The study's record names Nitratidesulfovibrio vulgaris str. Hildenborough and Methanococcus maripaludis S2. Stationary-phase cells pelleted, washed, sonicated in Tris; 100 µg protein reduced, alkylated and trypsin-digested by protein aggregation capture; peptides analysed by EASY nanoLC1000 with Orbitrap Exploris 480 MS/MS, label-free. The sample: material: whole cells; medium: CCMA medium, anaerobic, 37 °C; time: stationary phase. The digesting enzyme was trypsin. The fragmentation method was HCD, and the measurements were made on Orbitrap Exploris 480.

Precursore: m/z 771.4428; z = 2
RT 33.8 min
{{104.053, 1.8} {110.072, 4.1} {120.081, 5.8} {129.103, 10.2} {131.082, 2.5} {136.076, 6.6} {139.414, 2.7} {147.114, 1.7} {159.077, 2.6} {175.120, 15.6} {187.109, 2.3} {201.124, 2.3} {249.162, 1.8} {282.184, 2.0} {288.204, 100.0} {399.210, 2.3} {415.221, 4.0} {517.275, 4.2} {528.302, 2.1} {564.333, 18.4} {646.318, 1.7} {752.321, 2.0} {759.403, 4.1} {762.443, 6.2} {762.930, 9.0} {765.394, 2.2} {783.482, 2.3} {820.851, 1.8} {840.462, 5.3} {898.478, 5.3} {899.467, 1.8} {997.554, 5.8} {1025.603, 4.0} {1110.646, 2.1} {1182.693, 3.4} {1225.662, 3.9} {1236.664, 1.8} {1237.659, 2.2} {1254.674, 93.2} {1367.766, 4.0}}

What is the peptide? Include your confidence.
VSLDIVRIENDLR
Est. probability: 0.99

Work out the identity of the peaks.
288.20,y2
1254.67,b11
564.33,y9(2+)
175.12,y1
762.93,parent-NH3(2+)
997.55,y8-NH3
898.48,y7-NH3
517.28,y4
759.40,y6
415.22,b4
1025.60,b9
1367.77,b12
1225.66,y10-NH3
201.12,SL internal
783.48,b7
187.11,b2
1237.66,b11-NH3
528.30,b5
282.18,b3-H2O
1236.66,b11-H2O
646.32,y5

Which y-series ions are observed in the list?
y1, y2, y4, y5, y6 and y9.

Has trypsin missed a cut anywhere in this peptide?
Yes; the enzyme missed 1, after R7.